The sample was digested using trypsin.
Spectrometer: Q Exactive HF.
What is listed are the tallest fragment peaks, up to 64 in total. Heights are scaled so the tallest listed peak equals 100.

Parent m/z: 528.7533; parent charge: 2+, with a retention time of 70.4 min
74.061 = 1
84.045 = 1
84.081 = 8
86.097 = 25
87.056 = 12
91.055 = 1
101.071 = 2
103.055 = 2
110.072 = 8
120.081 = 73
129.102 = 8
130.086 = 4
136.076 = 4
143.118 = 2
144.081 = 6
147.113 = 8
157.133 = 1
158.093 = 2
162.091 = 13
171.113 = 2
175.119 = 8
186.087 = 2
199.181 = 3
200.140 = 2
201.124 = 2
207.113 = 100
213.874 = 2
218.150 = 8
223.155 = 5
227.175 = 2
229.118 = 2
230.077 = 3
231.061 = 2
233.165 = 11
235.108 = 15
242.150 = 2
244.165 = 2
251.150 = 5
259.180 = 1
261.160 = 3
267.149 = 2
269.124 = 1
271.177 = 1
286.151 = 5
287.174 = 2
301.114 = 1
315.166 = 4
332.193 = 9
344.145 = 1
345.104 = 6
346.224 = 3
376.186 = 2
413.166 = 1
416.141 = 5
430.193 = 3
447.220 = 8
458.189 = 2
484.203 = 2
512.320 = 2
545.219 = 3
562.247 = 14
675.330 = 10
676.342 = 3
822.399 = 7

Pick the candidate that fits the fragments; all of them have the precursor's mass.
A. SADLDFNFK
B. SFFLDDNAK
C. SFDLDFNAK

B = SFFLDDNAK.

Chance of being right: 99%
Peak assignments: 84.081 Imm-K-NH3 | 86.097 Imm-L/I | 87.056 Imm-N | 120.081 Imm-F | 129.102 y1-H2O | 130.086 y1-NH3 | 147.113 y1 | 158.093 internal NA-CO | 186.087 internal NA | 200.140 y2-H2O | 201.124 y2-NH3 | 207.113 a2 | 218.150 y2 | 229.118 internal LD | 230.077 internal DN | 231.061 internal DD | 233.165 internal FL-CO | 235.108 b2 | 261.160 internal FL | 301.114 internal DNA | 315.166 y3-NH3 | 332.193 y3 | 344.145 internal LDD | 345.104 internal DDN | 376.186 internal FLD | 416.141 internal DDNA | 430.193 y4-NH3 | 447.220 y4 | 458.189 internal LDDN | 545.219 y5-NH3 | 562.247 y5 | 675.330 y6 | 822.399 y7